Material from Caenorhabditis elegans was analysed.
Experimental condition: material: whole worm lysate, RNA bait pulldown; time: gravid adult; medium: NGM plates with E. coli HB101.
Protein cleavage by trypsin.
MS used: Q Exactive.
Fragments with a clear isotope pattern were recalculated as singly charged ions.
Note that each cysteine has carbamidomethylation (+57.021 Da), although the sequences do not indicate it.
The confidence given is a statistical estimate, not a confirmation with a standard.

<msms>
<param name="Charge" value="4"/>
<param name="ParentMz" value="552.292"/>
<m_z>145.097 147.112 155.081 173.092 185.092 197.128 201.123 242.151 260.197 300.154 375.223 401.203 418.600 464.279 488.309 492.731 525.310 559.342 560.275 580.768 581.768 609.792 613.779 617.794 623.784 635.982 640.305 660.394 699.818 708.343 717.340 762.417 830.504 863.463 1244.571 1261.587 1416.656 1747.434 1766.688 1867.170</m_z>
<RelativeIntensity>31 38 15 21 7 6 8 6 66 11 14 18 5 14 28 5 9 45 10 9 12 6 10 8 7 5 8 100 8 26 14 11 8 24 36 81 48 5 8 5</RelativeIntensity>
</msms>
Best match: QTASHTGIHSTGTPGITALDIK
Estimated confidence: 0.90
Modifications: none | Molecular formula: C94H156N28O33 | Bonds covered: 10 of 21 | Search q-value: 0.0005 | Protein's organism: Caenorhabditis elegans | Neutral mass: 2205.139 Da | Order not shown by the fragments: Q1-G7, I8-T13
Interpreted peaks:
y1	147.112
y2	260.197
y3	375.223
y4	488.309
y5	559.342
y6	660.394
y8	830.504
y9^2	464.279
y15^2	762.417
b13^2	640.305
b15^2	717.340
b12-H2O^2	580.768
b13-H2O	1261.587
b15-NH3	1416.656
b15-H2O^2	708.343
TA-CO internal	145.097
PG internal	155.081
TA internal	173.092
ALD internal	300.154
TALD internal	401.203